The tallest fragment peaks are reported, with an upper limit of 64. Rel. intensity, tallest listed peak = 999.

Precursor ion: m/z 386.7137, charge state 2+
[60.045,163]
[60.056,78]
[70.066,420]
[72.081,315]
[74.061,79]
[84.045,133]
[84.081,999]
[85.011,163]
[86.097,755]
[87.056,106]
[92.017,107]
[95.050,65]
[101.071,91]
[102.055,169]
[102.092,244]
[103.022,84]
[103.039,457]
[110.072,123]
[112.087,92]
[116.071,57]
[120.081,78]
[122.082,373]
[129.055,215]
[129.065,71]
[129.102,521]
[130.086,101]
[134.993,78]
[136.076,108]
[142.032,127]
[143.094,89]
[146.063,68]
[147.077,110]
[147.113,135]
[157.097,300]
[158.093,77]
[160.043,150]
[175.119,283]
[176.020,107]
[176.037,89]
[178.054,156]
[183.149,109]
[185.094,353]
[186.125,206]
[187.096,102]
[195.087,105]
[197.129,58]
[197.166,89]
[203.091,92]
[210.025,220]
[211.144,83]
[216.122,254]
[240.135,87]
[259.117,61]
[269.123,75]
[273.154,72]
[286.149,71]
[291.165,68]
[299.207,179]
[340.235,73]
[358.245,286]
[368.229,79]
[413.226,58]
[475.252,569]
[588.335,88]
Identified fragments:
imm. K-NH3 84.08
imm. L/I 86.10
y5 475.25
y1-H2O 129.10
imm. P 70.07
b2 185.09
a2 157.10
y2-H2O 186.13
a1 60.05
y1 147.11
y1-NH3 130.09
y6 588.34
y3-H2O 273.15
y3 291.17
Top candidate: SPLPSSGK
Estimated confidence: 0.95
Molecular formula: C33H57N9O12
Calculated mass: 771.4127 Da
Explained intensity: 42%
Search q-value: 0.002
Species: Saccharomyces cerevisiae

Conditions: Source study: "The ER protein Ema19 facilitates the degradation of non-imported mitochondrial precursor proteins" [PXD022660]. Organisms in this study: Chlamydomonas reinhardtii and Saccharomyces cerevisiae. Yeast grown in full glucose medium, glass-bead lysis, GFP-Trap pull-down, on-bead trypsin digest, C18 stage tips; 30 cm C18 column, 90 min gradient, Q Exactive HF, data-dependent top15 HCD. Conditions of this sample: material: cell lysate; medium: full medium with 2% glucose; extract: GFP-Trap co-immunoprecipitation, on-bead tryptic digest. Digest: trypsin. The mass spectrometer was Q Exactive HF. These are deconvoluted peaks, so an ion of higher charge, the precursor included, can appear at its 1+ m/z.